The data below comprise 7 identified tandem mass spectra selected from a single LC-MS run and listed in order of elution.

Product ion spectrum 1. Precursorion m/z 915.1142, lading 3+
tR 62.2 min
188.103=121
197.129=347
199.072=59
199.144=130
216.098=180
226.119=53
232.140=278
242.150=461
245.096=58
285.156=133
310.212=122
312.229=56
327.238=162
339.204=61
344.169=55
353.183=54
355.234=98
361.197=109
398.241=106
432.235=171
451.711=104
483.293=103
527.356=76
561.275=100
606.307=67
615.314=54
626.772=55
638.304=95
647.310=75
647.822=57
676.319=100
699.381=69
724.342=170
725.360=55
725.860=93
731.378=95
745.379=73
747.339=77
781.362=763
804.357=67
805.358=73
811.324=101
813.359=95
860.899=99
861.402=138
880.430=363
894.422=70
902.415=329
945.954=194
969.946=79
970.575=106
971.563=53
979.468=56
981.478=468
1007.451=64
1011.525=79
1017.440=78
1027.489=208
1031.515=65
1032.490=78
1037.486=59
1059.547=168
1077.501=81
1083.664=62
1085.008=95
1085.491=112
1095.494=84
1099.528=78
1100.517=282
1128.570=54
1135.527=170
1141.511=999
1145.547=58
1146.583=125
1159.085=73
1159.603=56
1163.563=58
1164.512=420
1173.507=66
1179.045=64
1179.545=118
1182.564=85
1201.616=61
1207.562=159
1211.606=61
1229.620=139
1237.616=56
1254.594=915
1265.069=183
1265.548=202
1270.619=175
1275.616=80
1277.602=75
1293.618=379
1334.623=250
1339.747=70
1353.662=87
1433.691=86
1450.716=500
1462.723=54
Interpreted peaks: 197.129 = internal-PV, 242.150 = b3, 245.096 = internal-M[+15.9949]P, 310.212 = internal-PVI, 327.238 = a4, 344.169 = y2-NH3, 355.234 = b4, 361.197 = y2, 432.235 = y3, 483.293 = b5, 561.275 = y4, 647.310 = b12++, 724.342 = y5, 725.860 = y12++, 745.379 = b14++, 781.362 = y6, 880.430 = y7, 981.478 = y8, 1059.547 = b10, 1128.570 = b11-H2O, 1141.511 = y9, 1146.583 = b11, 1229.620 = b12-CH4SO, 1254.594 = y10, 1275.616 = b12-H2O, 1293.618 = b12, 1353.662 = y11, 1433.691 = y12-NH3, 1450.716 = y12
Top candidate: LGALQGDKM[+31.9898]LSM[+15.9949]PVIC[+57.0215]TVGYEAWR
ID confidence: probable

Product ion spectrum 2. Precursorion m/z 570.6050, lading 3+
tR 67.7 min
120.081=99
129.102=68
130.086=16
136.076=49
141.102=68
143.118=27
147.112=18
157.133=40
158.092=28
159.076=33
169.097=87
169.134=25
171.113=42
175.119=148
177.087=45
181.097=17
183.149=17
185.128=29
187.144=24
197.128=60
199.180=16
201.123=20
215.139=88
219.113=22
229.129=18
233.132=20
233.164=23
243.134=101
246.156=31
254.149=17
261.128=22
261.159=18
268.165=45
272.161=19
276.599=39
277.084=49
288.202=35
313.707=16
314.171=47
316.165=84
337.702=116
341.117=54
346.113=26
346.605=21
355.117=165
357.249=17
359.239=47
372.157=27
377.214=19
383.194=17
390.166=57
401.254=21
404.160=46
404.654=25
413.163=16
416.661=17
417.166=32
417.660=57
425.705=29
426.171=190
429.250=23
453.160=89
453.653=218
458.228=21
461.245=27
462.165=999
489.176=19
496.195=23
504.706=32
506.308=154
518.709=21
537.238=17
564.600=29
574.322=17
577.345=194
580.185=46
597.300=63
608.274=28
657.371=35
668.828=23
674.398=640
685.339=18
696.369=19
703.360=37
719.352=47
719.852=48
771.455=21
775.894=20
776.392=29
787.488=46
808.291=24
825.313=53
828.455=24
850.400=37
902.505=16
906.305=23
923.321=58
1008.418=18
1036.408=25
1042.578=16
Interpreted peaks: 120.081 = imm. F, 158.092 = a2, 175.119 = y1, 229.129 = y2-NH3, 246.156 = y2, 316.165 = internal-PAF, 337.702 = y6++, 346.113 = b3, 359.239 = y3, 429.250 = internal-IPAF, 506.308 = y4, 564.600 = precursor-H2O+++, 577.345 = y5, 657.371 = y6-NH3, 674.398 = y6, 787.488 = y7, 808.291 = b7, 902.505 = y8, 906.305 = b8-NH3, 923.321 = b8, 1008.418 = a9, 1036.408 = b9
Top candidate: QGC[+57.0215]PVEVDIPAFIAR, carrying a calcium ion in place of two protons (+37.947 Da) at an undetermined site
ID confidence: probable

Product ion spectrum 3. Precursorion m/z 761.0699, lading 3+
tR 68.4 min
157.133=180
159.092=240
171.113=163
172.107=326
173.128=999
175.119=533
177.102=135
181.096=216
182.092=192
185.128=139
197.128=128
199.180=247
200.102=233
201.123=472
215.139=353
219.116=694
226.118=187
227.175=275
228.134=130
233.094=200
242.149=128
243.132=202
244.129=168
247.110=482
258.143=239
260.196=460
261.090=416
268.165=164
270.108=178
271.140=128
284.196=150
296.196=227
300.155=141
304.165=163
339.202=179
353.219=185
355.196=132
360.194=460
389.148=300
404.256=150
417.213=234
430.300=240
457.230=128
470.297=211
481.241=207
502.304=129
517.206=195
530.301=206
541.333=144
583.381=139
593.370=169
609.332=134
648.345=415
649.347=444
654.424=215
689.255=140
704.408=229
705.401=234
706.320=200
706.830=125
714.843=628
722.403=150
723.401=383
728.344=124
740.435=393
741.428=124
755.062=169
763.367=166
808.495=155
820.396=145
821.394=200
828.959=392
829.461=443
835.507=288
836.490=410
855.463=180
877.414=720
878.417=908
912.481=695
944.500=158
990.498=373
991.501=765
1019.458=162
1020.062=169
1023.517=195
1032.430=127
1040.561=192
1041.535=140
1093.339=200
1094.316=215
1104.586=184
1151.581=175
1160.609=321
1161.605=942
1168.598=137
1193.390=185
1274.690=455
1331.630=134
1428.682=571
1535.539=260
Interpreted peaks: 172.107 = a2, 182.092 = b2-H2O, 200.102 = b2, 260.196 = y2, 271.140 = b3, 284.196 = internal-GIL, 300.155 = internal-ALD, 389.148 = internal-PM[+31.9898]Q, 430.300 = y4, 470.297 = internal-LDKL, 481.241 = b5-H2O, 517.206 = internal-PM[+31.9898]QQ, 593.370 = y5, 609.332 = b6-H2O, 689.255 = internal-PM[+31.9898]QQGD, 714.843 = y12++, 723.401 = b7-NH3, 740.435 = b7, 755.062 = precursor-H2O+++, 835.507 = b8-H2O, 836.490 = b8-NH3, 855.463 = y7, 912.481 = y8, 1023.517 = y9-NH3, 1041.535 = y18++, 1151.581 = y10-NH3, 1168.598 = y10, 1331.630 = y11, 1428.682 = y12
Top candidate: QAALDKLLPM[+31.9898]QQGDFYGILK
ID confidence: probable

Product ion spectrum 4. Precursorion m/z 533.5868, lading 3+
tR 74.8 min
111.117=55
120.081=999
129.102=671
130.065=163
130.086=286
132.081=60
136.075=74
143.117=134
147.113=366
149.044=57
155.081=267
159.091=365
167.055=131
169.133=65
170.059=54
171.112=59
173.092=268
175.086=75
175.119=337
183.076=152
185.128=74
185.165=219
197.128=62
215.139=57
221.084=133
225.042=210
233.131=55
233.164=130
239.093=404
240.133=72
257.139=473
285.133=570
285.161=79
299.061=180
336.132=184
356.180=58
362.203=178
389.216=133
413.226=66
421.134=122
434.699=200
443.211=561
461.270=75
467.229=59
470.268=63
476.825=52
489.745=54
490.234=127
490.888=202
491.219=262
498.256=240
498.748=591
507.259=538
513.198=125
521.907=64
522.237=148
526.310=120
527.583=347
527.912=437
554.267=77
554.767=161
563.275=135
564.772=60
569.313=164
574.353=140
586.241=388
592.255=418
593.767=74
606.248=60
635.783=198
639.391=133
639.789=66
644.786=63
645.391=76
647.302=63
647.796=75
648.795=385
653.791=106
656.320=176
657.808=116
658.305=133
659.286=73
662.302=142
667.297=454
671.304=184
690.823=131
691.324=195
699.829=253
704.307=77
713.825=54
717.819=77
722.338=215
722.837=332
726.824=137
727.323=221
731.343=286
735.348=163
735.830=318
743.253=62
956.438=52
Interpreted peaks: 129.102 = y1-H2O, 130.086 = y1-NH3, 147.113 = y1, 159.091 = imm. W, 173.092 = a2, 183.076 = b2-H2O, 362.203 = y3, 461.270 = y4, 527.583 = precursor-H2O+++, 527.912 = precursor-NH3+++, 554.767 = y10-NH3++, 563.275 = y10++, 574.353 = y5, 645.391 = y6, 656.320 = y11++, 690.823 = y12-H2O++, 691.324 = y12-NH3++, 699.829 = y12++, 735.348 = y13++
Top candidate: EASWEEALALVSQK with a potassium ion in place of a proton (+37.956 Da) (unlocalised)
ID confidence: probable

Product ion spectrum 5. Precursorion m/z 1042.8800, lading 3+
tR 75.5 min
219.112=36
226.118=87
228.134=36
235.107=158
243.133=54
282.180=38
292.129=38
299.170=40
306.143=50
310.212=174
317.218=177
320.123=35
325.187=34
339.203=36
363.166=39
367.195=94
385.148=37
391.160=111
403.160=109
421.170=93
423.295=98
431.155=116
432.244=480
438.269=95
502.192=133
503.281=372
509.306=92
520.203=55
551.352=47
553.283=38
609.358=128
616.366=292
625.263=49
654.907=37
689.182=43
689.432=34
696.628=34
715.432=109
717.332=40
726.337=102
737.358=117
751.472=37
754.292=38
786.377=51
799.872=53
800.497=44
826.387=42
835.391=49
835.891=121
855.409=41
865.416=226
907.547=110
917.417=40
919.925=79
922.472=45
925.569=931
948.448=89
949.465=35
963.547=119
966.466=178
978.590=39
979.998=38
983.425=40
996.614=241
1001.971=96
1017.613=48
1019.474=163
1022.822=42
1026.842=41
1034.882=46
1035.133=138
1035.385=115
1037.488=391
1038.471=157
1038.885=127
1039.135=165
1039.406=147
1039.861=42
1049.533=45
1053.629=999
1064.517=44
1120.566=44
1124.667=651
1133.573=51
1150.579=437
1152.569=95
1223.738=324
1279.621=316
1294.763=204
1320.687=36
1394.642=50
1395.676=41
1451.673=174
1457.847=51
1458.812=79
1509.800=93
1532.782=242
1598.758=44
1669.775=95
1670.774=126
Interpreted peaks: 219.112 = internal-FA, 226.118 = internal-GAP, 228.134 = internal-VAG, 235.107 = internal-AY, 243.133 = internal-IE, 282.180 = internal-APL, 299.170 = internal-AVAG, 306.143 = internal-AYA, 310.212 = internal-PLV, 317.218 = y3, 320.123 = internal-N[+0.9840]GF, 339.203 = internal-GAPL, 391.160 = internal-N[+0.9840]GFA, 423.295 = internal-PLVI, 432.244 = y4, 503.281 = y5, 609.358 = internal-PLVIAD, 616.366 = y6, 715.432 = y7, 717.332 = b14-H2O++, 726.337 = b14++, 737.358 = b7, 799.872 = b15++, 826.387 = b16-H2O++, 835.391 = b16++, 865.416 = b8, 907.547 = y9-H2O, 925.569 = y9, 948.448 = b9-H2O, 966.466 = b9, 978.590 = y10-H2O, 979.998 = y20-H2O++, 996.614 = y10, 1001.971 = b19++, 1019.474 = b10-H2O, 1037.488 = b10, 1053.629 = y11, 1124.667 = y12, 1133.573 = b11-NH3, 1150.579 = b11, 1223.738 = y13, 1279.621 = b12, 1294.763 = y14, 1320.687 = y26++, 1394.642 = b13, 1451.673 = b14, 1457.847 = y15, 1598.758 = b15, 1669.775 = b16, 1670.774 = b16 isotope
Top candidate: SNAVDHLQTAIEN[+0.9840]GFAYAVAGAPLVIADGLK
ID confidence: secure

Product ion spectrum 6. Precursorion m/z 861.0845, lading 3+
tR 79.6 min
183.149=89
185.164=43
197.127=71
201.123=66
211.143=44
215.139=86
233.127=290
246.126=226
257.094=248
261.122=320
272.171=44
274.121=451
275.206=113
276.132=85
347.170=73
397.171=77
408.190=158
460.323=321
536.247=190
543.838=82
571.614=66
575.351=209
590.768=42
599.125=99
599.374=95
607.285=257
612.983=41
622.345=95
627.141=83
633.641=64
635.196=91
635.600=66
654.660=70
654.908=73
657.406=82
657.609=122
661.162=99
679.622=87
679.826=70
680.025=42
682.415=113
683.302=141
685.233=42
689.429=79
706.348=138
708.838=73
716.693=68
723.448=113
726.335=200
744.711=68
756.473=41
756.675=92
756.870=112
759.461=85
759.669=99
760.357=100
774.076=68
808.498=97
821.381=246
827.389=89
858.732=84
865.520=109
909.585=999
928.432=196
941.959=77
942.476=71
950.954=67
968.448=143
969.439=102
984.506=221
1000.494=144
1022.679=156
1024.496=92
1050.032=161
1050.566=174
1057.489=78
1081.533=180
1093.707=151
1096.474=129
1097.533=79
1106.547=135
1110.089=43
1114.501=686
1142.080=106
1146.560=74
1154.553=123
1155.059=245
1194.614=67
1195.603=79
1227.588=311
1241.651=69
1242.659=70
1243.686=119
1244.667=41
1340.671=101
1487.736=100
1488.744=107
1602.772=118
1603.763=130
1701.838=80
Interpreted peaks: 246.126 = a2, 274.121 = b2, 275.206 = y2, 347.170 = internal-FQA, 408.190 = internal-PYF, 460.323 = y4, 536.247 = internal-PYFQ, 575.351 = y5, 607.285 = internal-PYFQA, 726.335 = y6, 827.389 = y7, 928.432 = y8, 941.959 = y17-H2O++, 950.954 = y17++, 1024.496 = y18++, 1057.489 = y9, 1096.474 = y10-H2O, 1097.533 = y19-NH3++, 1114.501 = y10, 1154.553 = y20++, 1155.059 = y20++ isotope, 1227.588 = y11, 1340.671 = y12, 1487.736 = y13, 1488.744 = y13 isotope, 1602.772 = y14, 1603.763 = y14 isotope, 1701.838 = y15
Top candidate: IC[+57.0215]PYFQAVDFLIGETTC[+47.9847]DGKKK
ID confidence: probable

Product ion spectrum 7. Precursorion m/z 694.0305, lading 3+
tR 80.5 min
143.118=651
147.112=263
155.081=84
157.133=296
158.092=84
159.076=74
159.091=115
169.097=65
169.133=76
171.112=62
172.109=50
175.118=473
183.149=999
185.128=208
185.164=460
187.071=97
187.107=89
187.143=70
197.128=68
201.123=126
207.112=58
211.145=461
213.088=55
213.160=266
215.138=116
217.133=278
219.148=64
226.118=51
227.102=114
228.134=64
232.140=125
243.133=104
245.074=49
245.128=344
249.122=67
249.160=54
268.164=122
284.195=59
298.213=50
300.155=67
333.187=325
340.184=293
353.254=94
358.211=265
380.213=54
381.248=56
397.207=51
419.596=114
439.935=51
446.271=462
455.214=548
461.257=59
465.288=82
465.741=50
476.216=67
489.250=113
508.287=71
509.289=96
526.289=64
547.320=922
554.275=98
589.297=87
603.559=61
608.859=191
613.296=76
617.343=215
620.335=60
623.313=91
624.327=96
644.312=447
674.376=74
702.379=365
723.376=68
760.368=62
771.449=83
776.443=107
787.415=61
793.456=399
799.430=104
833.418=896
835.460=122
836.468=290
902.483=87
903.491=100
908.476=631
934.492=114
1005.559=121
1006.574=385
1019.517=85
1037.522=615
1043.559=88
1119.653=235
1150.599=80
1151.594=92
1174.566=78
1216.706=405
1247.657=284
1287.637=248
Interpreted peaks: 158.092 = y1-NH3, 175.118 = y1, 232.140 = y2, 333.187 = y3, 340.184 = internal-PIE, 358.211 = internal-PFL, 446.271 = y4, 455.214 = internal-PIED, 465.741 = b8++, 489.250 = internal-PFLM, 547.320 = y5, 589.297 = b5, 624.327 = y11++, 644.312 = b11++, 702.379 = b6, 793.456 = y7, 833.418 = b7, 908.476 = y8, 1019.517 = y9-H2O, 1037.522 = y9, 1043.559 = b9, 1150.599 = y10, 1151.594 = y10 isotope, 1247.657 = y11, 1287.637 = b11
Top candidate: TDKPFLMPIEDVFTITGR
ID confidence: secure

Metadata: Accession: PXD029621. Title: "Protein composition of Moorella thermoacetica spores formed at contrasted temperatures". Sample species: Moorella thermoacetica ATCC 39073. The study asks how sporulation temperature affects the structure and protein composition of Moorella thermoacetica spores. Spores were produced at the optimal (55 °C) or low-limit (45 °C) temperature, and total spore protein extracts were compared by label-free shotgun proteomics on three biological replicates per temperature. Proteins were subjected to digestion with trypsin. The spectra come from Exactive Plus, and fragmentation was by HCD.